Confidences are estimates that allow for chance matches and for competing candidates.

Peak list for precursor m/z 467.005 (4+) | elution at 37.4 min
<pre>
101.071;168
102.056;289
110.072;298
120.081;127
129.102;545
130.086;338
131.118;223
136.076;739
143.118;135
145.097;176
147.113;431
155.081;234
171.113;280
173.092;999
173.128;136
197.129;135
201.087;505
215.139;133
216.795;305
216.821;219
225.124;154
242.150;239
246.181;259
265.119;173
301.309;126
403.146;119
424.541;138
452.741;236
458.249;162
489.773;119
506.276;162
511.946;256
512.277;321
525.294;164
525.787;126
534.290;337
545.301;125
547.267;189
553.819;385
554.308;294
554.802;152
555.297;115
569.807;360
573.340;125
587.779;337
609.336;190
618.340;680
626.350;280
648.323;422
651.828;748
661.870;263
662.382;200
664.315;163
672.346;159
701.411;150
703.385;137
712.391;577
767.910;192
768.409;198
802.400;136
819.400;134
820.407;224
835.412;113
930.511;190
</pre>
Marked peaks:
147.11,y1 +K
701.41,y6
930.51,y8 +TQ
534.29,y9^2 +H
569.81,y10^2 +A
626.35,y11^2 +L
661.87,y12^2 +A
712.39,y13^2 +T
201.09,b2 +AE
129.10,y1-H2O
130.09,y1-NH3
703.39,y13-H2O^2
767.91,y14-NH3^2
173.09,a2
101.07,imm Q
102.06,imm E
110.07,imm H
768.41,y14-NH3^2 iso1
Top candidate: AELQTALAHTQQAARQK - confident
Chemical formula: C78H133N27O26
Intensity explained: 37%
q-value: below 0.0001
From protein: Golgin subfamily A member 2 (Golga2, Q921M4)
Species: Mus musculus
Neutral mass: 1863.991 Da

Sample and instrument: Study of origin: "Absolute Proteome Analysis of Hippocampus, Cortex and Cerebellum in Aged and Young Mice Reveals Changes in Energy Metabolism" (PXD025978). Source species: Mus musculus. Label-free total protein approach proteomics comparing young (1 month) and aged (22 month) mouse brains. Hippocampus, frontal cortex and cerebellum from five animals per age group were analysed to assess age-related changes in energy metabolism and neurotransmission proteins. Conditions of this sample: strain: C57BL/10J; extract: SDS lysate, MED FASP LysC and trypsin digest. Proteins were cut into peptides with trypsin. The peptide ions were fragmented by HCD; the mass spectrometer was Q Exactive HF.